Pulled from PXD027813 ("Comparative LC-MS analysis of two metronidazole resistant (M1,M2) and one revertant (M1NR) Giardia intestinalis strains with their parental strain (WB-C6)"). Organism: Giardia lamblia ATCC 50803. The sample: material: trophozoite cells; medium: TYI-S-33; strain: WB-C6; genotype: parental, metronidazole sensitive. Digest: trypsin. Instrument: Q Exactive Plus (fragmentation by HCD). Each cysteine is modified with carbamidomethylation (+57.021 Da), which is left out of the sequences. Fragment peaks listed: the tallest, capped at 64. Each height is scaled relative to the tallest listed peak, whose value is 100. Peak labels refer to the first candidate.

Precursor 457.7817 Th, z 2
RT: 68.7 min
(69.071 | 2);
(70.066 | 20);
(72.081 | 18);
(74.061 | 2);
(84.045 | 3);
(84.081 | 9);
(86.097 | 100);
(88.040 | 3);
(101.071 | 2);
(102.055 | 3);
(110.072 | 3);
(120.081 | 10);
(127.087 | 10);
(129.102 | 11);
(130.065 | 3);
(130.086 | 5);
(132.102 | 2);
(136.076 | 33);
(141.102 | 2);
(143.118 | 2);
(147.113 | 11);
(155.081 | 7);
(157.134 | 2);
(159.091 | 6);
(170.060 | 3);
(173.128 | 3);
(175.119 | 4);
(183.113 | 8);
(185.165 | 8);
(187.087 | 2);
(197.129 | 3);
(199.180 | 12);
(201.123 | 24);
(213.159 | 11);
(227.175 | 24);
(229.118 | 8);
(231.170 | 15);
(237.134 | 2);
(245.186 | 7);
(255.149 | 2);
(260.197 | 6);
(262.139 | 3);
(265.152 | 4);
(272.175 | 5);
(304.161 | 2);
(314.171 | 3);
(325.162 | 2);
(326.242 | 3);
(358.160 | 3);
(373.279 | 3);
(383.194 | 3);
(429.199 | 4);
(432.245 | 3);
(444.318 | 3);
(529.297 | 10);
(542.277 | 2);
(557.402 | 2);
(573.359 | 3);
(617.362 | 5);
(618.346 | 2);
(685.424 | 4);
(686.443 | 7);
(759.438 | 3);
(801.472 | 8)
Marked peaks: 147.11 (y1+); 260.20 (y2+); 373.28 (y3+); 444.32 (y4+); 557.40 (y5+); 686.44 (y6+); 801.47 (y7+); 229.12 (b2+); 358.16 (b3+); 542.28 (b5+); 129.10 (y1-H2O+); 130.09 (y1-NH3+); 201.12 (a2+); 314.17 (int(ELA)); 429.20 (int(DELA)); 84.05 (E-H2O immonium); 84.08 (K-NH3 immonium); 86.10 (L/I immonium); 88.04 (D immonium); 102.06 (E immonium)
Possible sequences:
  LDELAILK: favoured
  LDELALLK: outside chance
Measured neutral mass: 913.549 Da